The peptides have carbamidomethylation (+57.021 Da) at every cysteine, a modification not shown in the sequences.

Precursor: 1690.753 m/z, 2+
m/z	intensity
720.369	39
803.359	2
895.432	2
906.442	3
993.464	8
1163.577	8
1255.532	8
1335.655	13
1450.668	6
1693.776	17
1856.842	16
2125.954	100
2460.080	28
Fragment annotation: 2125.954 y20 | 720.369 y6 | 1693.776 y16 | 1856.842 y17 | 1335.655 y13 | 1255.532 b12 | 993.464 y9 | 1163.577 y11 | 1450.668 y14 | 906.442 y8 | 803.359 b8-H2O
Top hit: SGESPSYLTGEFPGDYGWDTAGLSADPETFAR - 0.90
Molecular formula: C150H210N36O54
Explained intensity: 88%
Backbone bonds with an ion: 9 of 31
Neutral mass: 3379.491 Da
Cleavage: one end was not made by the enzyme
Order not shown by the fragments: S1-F12, P13-D15, G17-W18, T20-A21, G22-L23, A25-D26, P27-R32

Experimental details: The sample was sourced from Arabidopsis thaliana. Sample conditions: strain: Col-0; time: 2.5 weeks growth; medium: soil, 16 hour photoperiod. The digestion used trypsin. Tandem mass spectra were obtained on Q Exactive.